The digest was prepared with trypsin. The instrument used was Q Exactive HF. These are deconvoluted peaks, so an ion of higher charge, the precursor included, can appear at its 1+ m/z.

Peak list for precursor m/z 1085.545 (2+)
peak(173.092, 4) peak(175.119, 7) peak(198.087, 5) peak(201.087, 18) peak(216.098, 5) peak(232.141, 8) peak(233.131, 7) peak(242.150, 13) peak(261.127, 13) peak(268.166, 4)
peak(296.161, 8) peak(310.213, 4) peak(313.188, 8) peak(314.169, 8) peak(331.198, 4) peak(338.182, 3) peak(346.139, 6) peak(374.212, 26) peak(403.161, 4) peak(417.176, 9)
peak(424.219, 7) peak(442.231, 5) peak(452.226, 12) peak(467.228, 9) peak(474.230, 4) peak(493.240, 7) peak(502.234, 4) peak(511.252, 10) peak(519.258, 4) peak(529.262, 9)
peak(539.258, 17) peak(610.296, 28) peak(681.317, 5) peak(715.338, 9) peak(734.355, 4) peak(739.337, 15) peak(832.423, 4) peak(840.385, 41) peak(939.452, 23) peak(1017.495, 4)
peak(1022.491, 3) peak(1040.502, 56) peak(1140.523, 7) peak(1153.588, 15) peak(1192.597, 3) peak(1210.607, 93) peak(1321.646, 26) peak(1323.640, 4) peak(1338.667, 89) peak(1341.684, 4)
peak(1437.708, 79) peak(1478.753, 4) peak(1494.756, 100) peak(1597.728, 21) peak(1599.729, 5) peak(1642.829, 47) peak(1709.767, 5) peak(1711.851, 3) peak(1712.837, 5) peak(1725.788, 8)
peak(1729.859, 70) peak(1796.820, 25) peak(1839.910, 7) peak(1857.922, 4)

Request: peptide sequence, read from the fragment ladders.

In neutral form, the 2+ precursor at m/z 1085.545 has a mass of 2169.075 Da.

In the y series, reading runs from the C-terminus and begins at water plus a proton (19.018):
y1 175.119: +156.101 = R
y2 232.141: +57.022 = G
y4 452.226: +220.085 = tentatively G + Y, order unknown
y5 539.258: +87.032 = S
y6 610.296: +71.038 = A
y7 739.337: +129.041 = E
y8 840.385: +101.048 = T
y9 939.452: +99.067 = V
y10 1040.502: +101.050 = T
y11 1153.588: +113.086 = L/I
y12 1210.607: +57.019 = G
y13 1338.667: +128.060 = Q
y 1494.756: +156.089 = tentatively R, or G + V, order unknown
From the final y ion to the full peptide (MH+): 675.33 = unidentified residues

Reading the b ions from the N-terminus, with a proton (1.007) as the start:
b2 201.087: +200.080 = tentatively A + E, order unknown
b3 314.169: +113.082 = L/I
b4 442.231: +128.062 = Q
b5 529.262: +87.031 = S
b 832.423: +303.161 = tentatively F + R, order unknown
b 1017.495: +185.072 = tentatively A + N, or G + Q, order unknown

Between the cleavages of b 529.262 and y 1494.756, by the precursor mass: 147.07 = F

From these steps alone: [200.080 Da]LQSF[156.089 Da]QGLTVTEAS[220.085 Da]GR. Read L as L or I.

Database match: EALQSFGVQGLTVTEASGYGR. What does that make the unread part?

- EA: calculated 200.080, observed 200.080
- GV: calculated 156.090, observed 156.089
- GY: calculated 220.085, observed 220.085
The whole peptide comes to 2169.070 Da, against 2169.075 measured.

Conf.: near certain, 99%
Ion assignments: y1 (175.12), y2 (232.14), y4 (452.23), y5 (539.26), y6 (610.30), y7 (739.34), y8 (840.39), y9 (939.45), y10 (1040.50), y11 (1153.59), y12 (1210.61), y13 (1338.67), y15 (1494.76), b2 (201.09), b3 (314.17), b4 (442.23), b5 (529.26), b8 (832.42), b10 (1017.50), y10-H2O (1022.49), y12-H2O (1192.60), y13-NH3 (1321.65), b3-H2O (296.16), b4-H2O (424.22), b5-H2O (511.25), b7-H2O (715.34), a2 (173.09), int(QS-H2O) (198.09), int(QS) (216.10), int(LQ) (242.15), int(ALQ) (313.19)